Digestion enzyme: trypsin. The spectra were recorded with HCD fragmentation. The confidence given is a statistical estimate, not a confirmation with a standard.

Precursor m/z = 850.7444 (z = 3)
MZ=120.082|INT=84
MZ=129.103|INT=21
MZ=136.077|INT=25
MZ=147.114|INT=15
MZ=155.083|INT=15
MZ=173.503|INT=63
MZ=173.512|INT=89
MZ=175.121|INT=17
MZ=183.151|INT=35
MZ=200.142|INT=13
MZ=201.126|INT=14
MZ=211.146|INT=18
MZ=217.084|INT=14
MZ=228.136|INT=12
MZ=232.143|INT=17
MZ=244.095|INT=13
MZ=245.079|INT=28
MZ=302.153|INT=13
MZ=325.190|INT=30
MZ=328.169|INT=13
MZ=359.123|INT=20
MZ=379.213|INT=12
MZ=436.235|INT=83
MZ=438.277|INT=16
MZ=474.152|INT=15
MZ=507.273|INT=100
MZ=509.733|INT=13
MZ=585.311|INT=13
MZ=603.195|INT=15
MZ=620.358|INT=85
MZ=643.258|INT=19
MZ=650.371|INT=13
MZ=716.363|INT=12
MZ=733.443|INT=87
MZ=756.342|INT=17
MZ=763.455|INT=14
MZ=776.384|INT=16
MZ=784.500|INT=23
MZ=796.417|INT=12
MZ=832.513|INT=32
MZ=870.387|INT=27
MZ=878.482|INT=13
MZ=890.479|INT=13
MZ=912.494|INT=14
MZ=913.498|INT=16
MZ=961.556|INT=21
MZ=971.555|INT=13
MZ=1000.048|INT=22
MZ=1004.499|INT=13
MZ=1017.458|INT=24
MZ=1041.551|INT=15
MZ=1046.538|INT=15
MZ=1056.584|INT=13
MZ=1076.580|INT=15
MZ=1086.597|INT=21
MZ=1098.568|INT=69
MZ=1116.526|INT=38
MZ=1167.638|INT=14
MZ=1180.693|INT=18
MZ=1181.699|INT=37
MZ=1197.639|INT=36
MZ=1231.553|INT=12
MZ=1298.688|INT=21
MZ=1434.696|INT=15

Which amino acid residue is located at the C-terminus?
That is arginine (R).

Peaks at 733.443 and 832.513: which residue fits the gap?
Taking the difference yields 99.070, in agreement with valine (V), residue mass 99.068.

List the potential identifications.
VPNDGC[+57.0215]LNFVDENDEVLLAGFGR, 0.99

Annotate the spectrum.
507.273 (y5); 733.443 (y7); 620.358 (y6); 120.082 (immonium F); 436.235 (y4); 1116.526 (b10); 832.513 (y8); 245.079 (int(DE)); 870.387 (b8); 1017.458 (b9); 961.556 (y9); 359.123 (int(DEN)); 643.258 (b6); 175.121 (y1); 756.342 (b7); 232.143 (y2); 474.152 (int(DEND)); 1076.580 (y10); 1434.696 (y13); 217.084 (int(DE-CO)); 200.142 (int(LN-CO)); 244.095 (int(EN)); 379.213 (y3); 1231.553 (b11); 228.136 (int(LN))